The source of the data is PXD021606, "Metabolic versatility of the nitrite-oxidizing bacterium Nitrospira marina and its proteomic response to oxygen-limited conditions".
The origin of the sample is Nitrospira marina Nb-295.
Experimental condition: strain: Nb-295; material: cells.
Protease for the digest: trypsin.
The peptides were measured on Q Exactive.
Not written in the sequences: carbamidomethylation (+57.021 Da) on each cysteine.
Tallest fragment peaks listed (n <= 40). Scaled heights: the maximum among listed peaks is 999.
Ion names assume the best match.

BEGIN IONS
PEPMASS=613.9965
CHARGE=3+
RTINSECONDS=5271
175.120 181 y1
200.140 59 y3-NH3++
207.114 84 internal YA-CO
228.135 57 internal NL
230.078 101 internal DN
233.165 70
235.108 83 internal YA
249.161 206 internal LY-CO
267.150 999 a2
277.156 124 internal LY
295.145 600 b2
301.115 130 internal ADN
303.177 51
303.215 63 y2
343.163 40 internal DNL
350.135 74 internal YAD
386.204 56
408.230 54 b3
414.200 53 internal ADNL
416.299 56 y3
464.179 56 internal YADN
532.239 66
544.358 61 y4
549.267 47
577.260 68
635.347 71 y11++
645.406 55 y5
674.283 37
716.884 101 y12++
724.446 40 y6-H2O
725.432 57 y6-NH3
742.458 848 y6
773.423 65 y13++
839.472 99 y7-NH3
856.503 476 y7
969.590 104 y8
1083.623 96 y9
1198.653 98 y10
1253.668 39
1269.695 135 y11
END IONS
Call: FFLYADNLNPTQLKR - firm
Mods: none; Chemical formula: C86H130N22O23; Calculated mass: 1838.9679 Da; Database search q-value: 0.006; Protein: Gamma-glutamylcyclotransferase (NITMOv2_1740, A0A0K2GB37); Observed mass: 1838.968 Da; Residues whose order the peaks leave open: none